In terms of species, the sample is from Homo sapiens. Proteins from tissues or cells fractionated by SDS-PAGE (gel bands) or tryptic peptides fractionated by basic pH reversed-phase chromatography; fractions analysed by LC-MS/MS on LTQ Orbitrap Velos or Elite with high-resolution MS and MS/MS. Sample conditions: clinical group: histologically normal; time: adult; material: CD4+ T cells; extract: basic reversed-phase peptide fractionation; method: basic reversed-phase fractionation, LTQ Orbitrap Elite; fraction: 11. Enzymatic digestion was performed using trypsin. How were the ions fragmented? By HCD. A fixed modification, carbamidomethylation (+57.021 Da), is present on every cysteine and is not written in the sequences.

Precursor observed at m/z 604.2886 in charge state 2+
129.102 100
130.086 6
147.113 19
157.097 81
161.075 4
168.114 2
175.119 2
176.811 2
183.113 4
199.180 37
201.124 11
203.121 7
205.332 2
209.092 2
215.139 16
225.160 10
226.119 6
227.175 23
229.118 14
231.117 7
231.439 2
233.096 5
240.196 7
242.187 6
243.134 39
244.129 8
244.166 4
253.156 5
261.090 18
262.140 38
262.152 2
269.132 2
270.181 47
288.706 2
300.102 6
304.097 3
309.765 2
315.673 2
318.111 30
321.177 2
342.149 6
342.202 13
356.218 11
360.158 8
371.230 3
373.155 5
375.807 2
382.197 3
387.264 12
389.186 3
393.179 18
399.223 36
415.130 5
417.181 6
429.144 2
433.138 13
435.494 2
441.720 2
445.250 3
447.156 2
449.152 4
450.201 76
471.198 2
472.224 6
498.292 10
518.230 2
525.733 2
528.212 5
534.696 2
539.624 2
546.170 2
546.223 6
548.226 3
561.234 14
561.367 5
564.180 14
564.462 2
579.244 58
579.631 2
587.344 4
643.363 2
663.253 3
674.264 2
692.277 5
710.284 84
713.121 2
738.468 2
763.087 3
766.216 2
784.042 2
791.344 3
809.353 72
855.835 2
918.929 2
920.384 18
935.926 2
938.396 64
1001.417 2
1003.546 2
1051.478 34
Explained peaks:
129.10	a1
130.09	y1-NH3
147.11	y1
157.10	b1
201.12	internal-EV-CO
203.12	internal-VM-CO
215.14	internal-LE-CO
229.12	internal-EV
231.12	internal-VM
233.10	internal-ME-CO
242.19	a2
243.13	internal-LE
244.13	y2-H2O
261.09	internal-ME
262.14	y2
270.18	b2
300.10	internal-MEG-H2O
304.10	internal-GMD
318.11	internal-MEG
342.15	internal-EVM-H2O
342.20	internal-LEV
360.16	internal-EVM
371.23	a3
393.18	y3
399.22	b3
417.18	internal-VMEG
433.14	internal-EGMD
449.15	internal-MEGM
450.20	y4
498.29	b4
561.23	y5-H2O
579.24	y5
692.28	y6-H2O
710.28	y6
791.34	y7-H2O
809.35	y7
920.38	y8-H2O
938.40	y8
1051.48	y9
Plausible peptides:
- (carb)-LLEVMEGMDK | 0.99
Modified residues: carbamylation on the N-terminus
Elemental formula: C50H86N12O18S2
Monoisotopic mass: 1206.5624 Da
Precursor mass error: +0.2 ppm
Explained intensity: 79%
Precursor neutral mass: 1206.563 Da